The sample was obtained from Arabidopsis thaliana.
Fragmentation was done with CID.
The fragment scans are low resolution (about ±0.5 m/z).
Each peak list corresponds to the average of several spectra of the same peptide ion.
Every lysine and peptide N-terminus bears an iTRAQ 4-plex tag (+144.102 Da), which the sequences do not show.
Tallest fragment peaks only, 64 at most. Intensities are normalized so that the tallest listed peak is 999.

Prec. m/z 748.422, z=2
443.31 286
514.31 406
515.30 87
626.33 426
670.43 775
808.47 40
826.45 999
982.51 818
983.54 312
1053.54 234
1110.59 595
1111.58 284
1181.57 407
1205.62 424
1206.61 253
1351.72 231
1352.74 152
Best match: AVAGAGVLSGYDK
Estimated confidence: 0.99
Alternatives: none in contention
Elemental formula: C61[13C]6H110N16[15N]2O20 | Monoisotopic mass: 1494.8286 Da | Backbone bonds with an ion: 7 of 12 | From protein: ADP,ATP carrier protein 1, mitochondrial (AAC1, P31167) | Protein positions: 354-366 | Protein's organism: Arabidopsis thaliana
Fragment assignments: y4 at 626.33, y6 at 826.45, y8 at 982.51, y9 at 1053.54, y10 at 1110.59, y11 at 1181.57, b4 at 443.31, b5 at 514.31, b7 at 670.43, b12 at 1205.62, y6-H2O at 808.47, b5+i at 515.30, y8+i at 983.54, y10+i at 1111.58, b12+i at 1206.61